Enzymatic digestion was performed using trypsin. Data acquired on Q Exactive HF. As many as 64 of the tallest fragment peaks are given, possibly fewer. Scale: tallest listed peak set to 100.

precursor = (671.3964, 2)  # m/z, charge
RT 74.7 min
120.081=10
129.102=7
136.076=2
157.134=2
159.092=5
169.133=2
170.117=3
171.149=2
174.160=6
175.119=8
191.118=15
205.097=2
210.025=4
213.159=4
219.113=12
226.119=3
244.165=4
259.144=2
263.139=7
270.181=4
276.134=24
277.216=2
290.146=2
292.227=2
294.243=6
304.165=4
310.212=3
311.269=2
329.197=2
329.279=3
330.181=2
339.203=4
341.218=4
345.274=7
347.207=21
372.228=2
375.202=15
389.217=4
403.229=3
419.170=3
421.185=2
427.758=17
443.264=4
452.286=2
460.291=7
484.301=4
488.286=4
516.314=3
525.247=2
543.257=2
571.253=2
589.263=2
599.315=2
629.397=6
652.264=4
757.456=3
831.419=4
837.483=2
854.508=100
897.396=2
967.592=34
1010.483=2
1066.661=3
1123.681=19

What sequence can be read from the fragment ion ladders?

The 2+ precursor at m/z 671.3964 corresponds to a neutral mass of 1340.778 Da.

From a start of water plus a proton (19.018), the y ions read from the C-terminal end:
y1 175.119: +156.101 = R
y2 290.146: +115.027 = D
y3 403.229: +113.083 = L/I
y4 516.314: +113.085 = L/I
y5 629.397: +113.083 = L/I
y6 757.456: +128.059 = Q
y7 854.508: +97.052 = P
y8 967.592: +113.084 = L/I
y9 1066.661: +99.069 = V
y10 1123.681: +57.020 = G
End of the y ladder to MH+: 218.10 = perhaps A + F (order unknown)

In the b series, reading runs from the N-terminus and begins at a proton (1.007):
b2 219.113: +218.106 = perhaps A + F (order unknown)
b3 276.134: +57.021 = G
b4 375.202: +99.068 = V
b5 488.286: +113.084 = L/I

Sequence with mass gaps: <gap 218.106>GVLPQLLLDR. I and L are not distinguished.

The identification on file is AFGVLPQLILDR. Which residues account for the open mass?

218.106 = AF (calculated 218.106)
Total: 1340.782 Da calculated, 1340.778 Da from the precursor.

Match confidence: very strong, 99%
Peak labels: 175.119: y1 | 290.146: y2 | 403.229: y3 | 516.314: y4 | 629.397: y5 | 757.456: y6 | 854.508: y7 | 427.758: y7++ | 967.592: y8 | 484.301: y8++ | 1066.661: y9 | 1123.681: y10 | 219.113: b2 | 276.134: b3 | 375.202: b4 | 488.286: b5 | 837.483: y7-NH3 | 191.118: a2 | 347.207: a4 | 460.291: a5 | 205.097: int(FG) | 213.159: int(VL) | 226.119: int(PQ) | 270.181: int(GVL) | 304.165: int(FGV) | 310.212: int(VLP) | 339.203: int(LPQ) | 452.286: int(LPQL) | 120.081: immonium F